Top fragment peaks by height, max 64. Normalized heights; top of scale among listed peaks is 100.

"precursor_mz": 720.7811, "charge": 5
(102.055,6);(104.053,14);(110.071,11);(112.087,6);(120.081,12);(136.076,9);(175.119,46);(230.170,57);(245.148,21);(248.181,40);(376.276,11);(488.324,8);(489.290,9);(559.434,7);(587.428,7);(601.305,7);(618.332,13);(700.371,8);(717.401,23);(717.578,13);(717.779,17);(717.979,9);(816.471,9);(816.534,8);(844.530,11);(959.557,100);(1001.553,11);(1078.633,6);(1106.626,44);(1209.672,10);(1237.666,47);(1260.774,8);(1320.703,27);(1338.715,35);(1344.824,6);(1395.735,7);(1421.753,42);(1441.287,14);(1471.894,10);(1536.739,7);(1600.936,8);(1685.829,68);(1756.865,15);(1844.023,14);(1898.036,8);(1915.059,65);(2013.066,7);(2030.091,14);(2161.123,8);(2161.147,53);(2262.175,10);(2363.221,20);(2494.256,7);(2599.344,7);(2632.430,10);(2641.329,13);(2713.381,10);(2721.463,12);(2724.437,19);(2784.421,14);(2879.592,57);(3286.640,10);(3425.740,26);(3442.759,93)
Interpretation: [TMT6plex]-K[TMT6plex]QEDFMTTMDANEEK[TMT6plex]INAVVETGRR
Match confidence: secure
Mods: a TMT 6/10/11-plex tag on the N-terminus, a TMT 6/10/11-plex tag on K1 and a TMT 6/10/11-plex tag on K15; Calculated monoisotopic mass: 3598.8692 Da; Error: -0.0 ppm; Matched intensity: 69%; Backbone bonds with an ion: 19 of 24; Organism: Homo sapiens; Stretches of unproven order: Q2-E3, N12-E13, K15-I16, T22-R24
Annotated peaks: {"102.055": "Imm-E", "104.053": "Imm-M", "112.087": "Imm-R-NH3", "120.081": "Imm-F", "175.119": "y1", "230.170": "whole tag", "245.148": "y4++", "489.290": "y4", "559.434": "a1", "587.428": "b1", "601.305": "y5-NH3", "618.332": "y5", "700.371": "y6-NH3", "717.401": "y6", "816.471": "y7", "816.534": "a3", "844.530": "b3", "959.557": "b4", "1001.553": "y9", "1078.633": "a5", "1106.626": "b5", "1209.672": "a6", "1237.666": "b6", "1320.703": "b7-H2O", "1338.715": "b7", "1421.753": "b8-H2O", "1471.894": "y11", "1600.936": "y12", "1685.829": "b10", "1756.865": "b11", "1844.023": "y14", "1898.036": "y15-NH3", "1915.059": "y15", "2013.066": "y16-NH3", "2030.091": "y16", "2161.123": "y17", "2262.175": "y18", "2363.221": "y19", "2494.256": "y20", "2599.344": "b16", "2641.329": "y21", "2713.381": "b17", "2784.421": "b18", "3425.740": "b24"}

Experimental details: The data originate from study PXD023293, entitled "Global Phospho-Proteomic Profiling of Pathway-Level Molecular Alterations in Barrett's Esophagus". The sample derives from Homo sapiens. The sample: material: esophageal biopsy; multiplexed: Barrett's esophagus, paired adjacent normal and non-Barrett's control biopsies. Protein cleavage by trypsin. Data acquired on Q Exactive HF-X. These are deconvoluted peaks, so an ion of higher charge, the precursor included, can appear at its 1+ m/z.